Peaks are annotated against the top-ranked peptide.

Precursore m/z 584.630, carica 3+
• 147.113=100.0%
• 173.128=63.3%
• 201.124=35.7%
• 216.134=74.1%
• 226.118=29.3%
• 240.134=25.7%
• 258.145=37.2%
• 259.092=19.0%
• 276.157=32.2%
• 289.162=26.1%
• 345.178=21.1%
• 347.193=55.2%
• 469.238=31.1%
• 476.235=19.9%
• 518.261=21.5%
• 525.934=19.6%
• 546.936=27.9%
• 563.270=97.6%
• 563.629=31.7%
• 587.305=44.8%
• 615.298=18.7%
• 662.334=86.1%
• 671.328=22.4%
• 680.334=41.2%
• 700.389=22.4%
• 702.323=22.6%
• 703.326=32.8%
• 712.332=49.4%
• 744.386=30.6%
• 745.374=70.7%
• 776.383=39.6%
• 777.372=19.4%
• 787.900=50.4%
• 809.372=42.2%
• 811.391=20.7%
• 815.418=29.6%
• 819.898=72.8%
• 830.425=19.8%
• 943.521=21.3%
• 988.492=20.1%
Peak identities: 147.11 [y1]; 276.16 [y2]; 347.19 [y3]; 476.24 [y4]; 563.27 [y5]; 662.33 [y6]; 809.37 [y7]; 469.24 [y8++]; 712.33 [y12++]; 776.38 [y13++]; 819.90 [y14++]; 546.94 [y14+++]; 201.12 [b2]; 587.31 [b5]; 700.39 [b6]; 815.42 [b7]; 943.52 [b8]; 258.15 [y2-H2O]; 745.37 [y7-CH4SO]; 988.49 [y9-CH4SO]; 680.33 [y12-CH4SO++]; 744.39 [y13-CH4SO++]; 787.90 [y14-CH4SO++]; 811.39 [y14-NH3++]; 173.13 [a2]; 216.13 [int(SK)]; 259.09 [int(EE)]; 345.18 [int(SKE)]
Proposed peptides: {"LSKEEIDKM[Oxidation]VSEAEK": "firm"}
Mods: oxidation on M9 | Precursor neutral mass: 1750.868 Da | Residues the ladder does not order: none

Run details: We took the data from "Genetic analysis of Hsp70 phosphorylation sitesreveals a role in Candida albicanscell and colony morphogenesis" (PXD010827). The sample derives from Candida albicans. The sample: strain: KC807; material: cells; genotype: heptahistidine-tagged SSA1; time: 3 h; extract: His-tag pulldown of Ssa1, gel band 70-85 kDa, trypsin digest. Spectra from Q Exactive.